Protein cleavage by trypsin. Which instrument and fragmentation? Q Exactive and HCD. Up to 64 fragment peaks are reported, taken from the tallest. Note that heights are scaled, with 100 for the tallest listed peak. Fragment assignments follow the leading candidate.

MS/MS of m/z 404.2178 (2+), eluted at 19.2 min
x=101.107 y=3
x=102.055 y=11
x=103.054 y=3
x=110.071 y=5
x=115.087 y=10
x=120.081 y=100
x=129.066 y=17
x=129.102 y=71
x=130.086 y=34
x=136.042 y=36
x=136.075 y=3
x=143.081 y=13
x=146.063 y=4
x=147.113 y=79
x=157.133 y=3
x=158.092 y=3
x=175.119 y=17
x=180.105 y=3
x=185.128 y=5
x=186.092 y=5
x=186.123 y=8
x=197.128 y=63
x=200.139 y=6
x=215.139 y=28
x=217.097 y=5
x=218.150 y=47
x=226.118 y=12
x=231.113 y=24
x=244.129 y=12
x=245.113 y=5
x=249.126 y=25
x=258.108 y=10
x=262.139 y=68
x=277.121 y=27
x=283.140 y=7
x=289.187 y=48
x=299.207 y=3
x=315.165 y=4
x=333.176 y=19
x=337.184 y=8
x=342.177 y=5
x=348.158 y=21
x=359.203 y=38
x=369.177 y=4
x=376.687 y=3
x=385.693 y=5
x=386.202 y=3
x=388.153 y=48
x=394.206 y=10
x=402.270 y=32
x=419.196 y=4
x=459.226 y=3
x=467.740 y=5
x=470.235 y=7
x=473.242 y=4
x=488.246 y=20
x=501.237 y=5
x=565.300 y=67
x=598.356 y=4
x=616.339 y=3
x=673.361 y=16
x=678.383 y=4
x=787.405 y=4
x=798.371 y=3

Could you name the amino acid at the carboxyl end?
Lysine, i.e. K.

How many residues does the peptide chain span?
Residue count: 7.

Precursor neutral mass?
806.421 Da, where the mass equals 2 times (m/z − 1.00728).

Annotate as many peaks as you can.
y1 = 147.113, y2 = 218.150, y3 = 289.187, y4 = 402.270, y5 = 565.300, y6 = 678.383, y1-H2O = 129.102, y1-NH3 = 130.086, y2-H2O = 200.139, b3-H2O = 388.153, b4-H2O = 501.237, a1 = 102.055, a2 = 215.139, int M(diox)LA = 348.158, int M(diox)LAA = 419.196, immonium K = 101.107

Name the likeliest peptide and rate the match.
EIM(diox)LAAK [90%]

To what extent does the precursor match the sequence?
Compared with the calculated m/z (404.2177), the error amounts to +0.3 ppm.

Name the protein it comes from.
Cytochrome c oxidase subunit 5B, mitochondrial (COX5B, P10606), residues 50 to 56.

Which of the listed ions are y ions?
y1, y2, y3, y4, y5 and y6.

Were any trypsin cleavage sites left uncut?
No site was missed.